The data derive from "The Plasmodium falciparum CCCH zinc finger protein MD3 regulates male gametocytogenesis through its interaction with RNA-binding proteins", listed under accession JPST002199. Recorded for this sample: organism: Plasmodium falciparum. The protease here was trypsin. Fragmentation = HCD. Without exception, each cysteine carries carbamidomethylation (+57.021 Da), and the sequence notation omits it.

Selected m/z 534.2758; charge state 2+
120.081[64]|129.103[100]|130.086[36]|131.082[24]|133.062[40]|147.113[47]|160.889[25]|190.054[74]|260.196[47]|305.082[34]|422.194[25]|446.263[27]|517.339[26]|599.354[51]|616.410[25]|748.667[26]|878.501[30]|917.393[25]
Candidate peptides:
1. [Acetyl]-M[Oxidation]DFVKELK - confident
Modifications: acetylation on the N-terminus and oxidation on M1
Precursor neutral mass: 1066.537 Da
Order not shown by the fragments: K5-E6
What each peak is:
* 120.081 = imm F
* 129.103 = y1-H2O
* 130.086 = y1-NH3
* 147.113 = y1
* 190.054 = b1
* 260.196 = y2
* 305.082 = b2
* 517.339 = y4
* 616.410 = y5
* 878.501 = y7